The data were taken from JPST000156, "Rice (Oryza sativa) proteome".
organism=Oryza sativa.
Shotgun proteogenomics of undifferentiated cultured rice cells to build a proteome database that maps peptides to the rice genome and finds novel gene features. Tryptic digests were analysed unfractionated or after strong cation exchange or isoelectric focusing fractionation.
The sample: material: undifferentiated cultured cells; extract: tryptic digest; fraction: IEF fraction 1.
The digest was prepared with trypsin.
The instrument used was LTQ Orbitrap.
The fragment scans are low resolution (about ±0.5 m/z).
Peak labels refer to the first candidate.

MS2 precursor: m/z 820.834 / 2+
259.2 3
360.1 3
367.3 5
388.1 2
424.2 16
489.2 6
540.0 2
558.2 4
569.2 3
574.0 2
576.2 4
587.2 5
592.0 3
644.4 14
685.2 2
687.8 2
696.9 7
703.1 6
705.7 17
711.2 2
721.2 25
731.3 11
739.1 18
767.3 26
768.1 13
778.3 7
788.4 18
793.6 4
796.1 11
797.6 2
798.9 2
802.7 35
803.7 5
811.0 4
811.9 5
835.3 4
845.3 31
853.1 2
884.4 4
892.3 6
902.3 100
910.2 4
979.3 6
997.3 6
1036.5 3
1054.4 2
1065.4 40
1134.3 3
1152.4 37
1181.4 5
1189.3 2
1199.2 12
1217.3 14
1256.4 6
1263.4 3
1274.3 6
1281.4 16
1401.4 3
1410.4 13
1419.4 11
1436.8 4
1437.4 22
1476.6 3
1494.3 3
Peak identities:
b3	360.1
y4	424.2
b4	489.2
b5-18	558.2
y5-18	569.2
b5	576.2
y5	587.2
y6	644.4
y14^2+	705.7
a6	711.2
b6-18	721.2
y7	731.3
b6	739.1
b7-18	778.3
y8	788.4
b7	796.1
parent-18^2+	811.9
b8-18	835.3
y9	845.3
b8	853.1
y10-18	884.4
b9-18	892.3
y10	902.3
b9	910.2
b10-18	979.3
b10	997.3
b11-18	1036.5
b11	1054.4
y11	1065.4
y12-18	1134.3
y12	1152.4
a12	1189.3
b12-18	1199.2
b12	1217.3
b13-18	1256.4
y13-18	1263.4
b13	1274.3
y13	1281.4
y14	1410.4
b14-18	1419.4
b14	1437.4
b15-18	1476.6
b15	1494.3
Plausible peptides: {"TEEESYGGGSGYGYGK": 0.99}
Modified residues: none | Elemental formula: C70H97N17O29 | Monoisotopic mass: 1639.6638 Da | Backbone bonds with an ion: 14 of 15 | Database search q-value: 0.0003 | Source protein: Os06g0232000 protein (P0479H10.4-1, A3B9Y4) | Order not shown by the fragments: T1-E2